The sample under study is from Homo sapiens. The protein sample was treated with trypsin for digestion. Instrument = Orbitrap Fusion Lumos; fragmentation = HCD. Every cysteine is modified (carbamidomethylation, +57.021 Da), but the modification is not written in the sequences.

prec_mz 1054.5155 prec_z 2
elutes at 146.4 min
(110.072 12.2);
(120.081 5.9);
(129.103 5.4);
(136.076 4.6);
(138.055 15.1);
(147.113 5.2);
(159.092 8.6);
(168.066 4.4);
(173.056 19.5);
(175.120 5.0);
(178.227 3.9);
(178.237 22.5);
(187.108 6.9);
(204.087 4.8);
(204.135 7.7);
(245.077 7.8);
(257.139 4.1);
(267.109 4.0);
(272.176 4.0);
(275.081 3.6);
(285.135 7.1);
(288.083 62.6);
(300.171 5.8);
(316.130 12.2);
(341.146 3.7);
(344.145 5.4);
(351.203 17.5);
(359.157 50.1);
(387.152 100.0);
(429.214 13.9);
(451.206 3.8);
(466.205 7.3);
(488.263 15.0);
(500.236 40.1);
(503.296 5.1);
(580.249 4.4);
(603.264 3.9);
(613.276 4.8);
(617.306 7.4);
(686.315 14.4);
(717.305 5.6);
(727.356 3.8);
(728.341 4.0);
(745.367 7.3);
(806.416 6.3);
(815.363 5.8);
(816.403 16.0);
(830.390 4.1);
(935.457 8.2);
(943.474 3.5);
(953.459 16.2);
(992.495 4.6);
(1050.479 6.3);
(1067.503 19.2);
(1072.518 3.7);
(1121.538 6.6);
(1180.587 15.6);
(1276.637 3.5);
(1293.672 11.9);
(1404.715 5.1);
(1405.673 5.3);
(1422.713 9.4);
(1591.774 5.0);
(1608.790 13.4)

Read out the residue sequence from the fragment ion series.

The neutral mass calculated from the precursor m/z 1054.5155 and charge 2+ is 2107.016 Da.

From the C-terminus, the y series, with water plus one proton (19.018) as its origin:
y1 147.113: +128.095 = K
y2 204.135: +57.022 = G
y3 351.203: +147.068 = F
y4 488.263: +137.060 = H
y5 617.306: +129.043 = E
y6 745.367: +128.061 = Q
y7 816.403: +71.036 = A
y8 953.459: +137.056 = H
y9 1067.503: +114.044 = N
y10 1180.587: +113.084 = L/I
y11 1293.672: +113.085 = L/I
y12 1422.713: +129.041 = E
y13 1608.790: +186.077 = W
Delta (MH+ - last y): 499.23 = a gap of unknown composition

Take a proton (1.007) as the start and read the b series from the N-terminus:
b? 173.056: +172.049 = a gap that may be D + G (this step gives no order)
b? 288.083: +115.027 = D
b? 387.152: +99.069 = V
b? 500.236: +113.084 = L/I
b? 686.315: +186.079 = W
b? 815.363: +129.048 = E

From these steps alone: [gap 172.049]DVLWELLNHAQEHFGK. Leu and Ile weigh the same, so both are written L.

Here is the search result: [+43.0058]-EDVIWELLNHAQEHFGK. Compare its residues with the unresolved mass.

172.049 Da is [+43.0058]-E, whose residues add up to 172.048.
Peptide mass: 2107.012 Da (calculated).

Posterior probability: 0.90
Labelled peaks: imm H = 110.07, imm F = 120.08, y1-H2O+ = 129.10, y1+ = 147.11, imm W = 159.09, b1+ = 173.06, y2-NH3+ = 187.11, y2+ = 204.14, int(HF-CO) = 257.14, int(EH) = 267.11, int(IW-CO) = 272.18, int(HF) = 285.14, b2+ = 288.08, int(IW) = 300.17, int(WE) = 316.13, y3+ = 351.20, a3+ = 359.16, b3+ = 387.15, int(IWE) = 429.21, int(NHAQ) = 451.21, int(HAQE) = 466.21, y4+ = 488.26, b4+ = 500.24, y5+ = 617.31, b5+ = 686.32, y6-H2O+ = 727.36, y6-NH3+ = 728.34, y6+ = 745.37, b6+ = 815.36, y7+ = 816.40, y8-H2O+ = 935.46, y8+ = 953.46, y9-NH3+ = 1050.48, y9+ = 1067.50, y10+ = 1180.59, y11-NH3+ = 1276.64, y11+ = 1293.67, y12-H2O+ = 1404.72, y12+ = 1422.71, y13-NH3+ = 1591.77, y13+ = 1608.79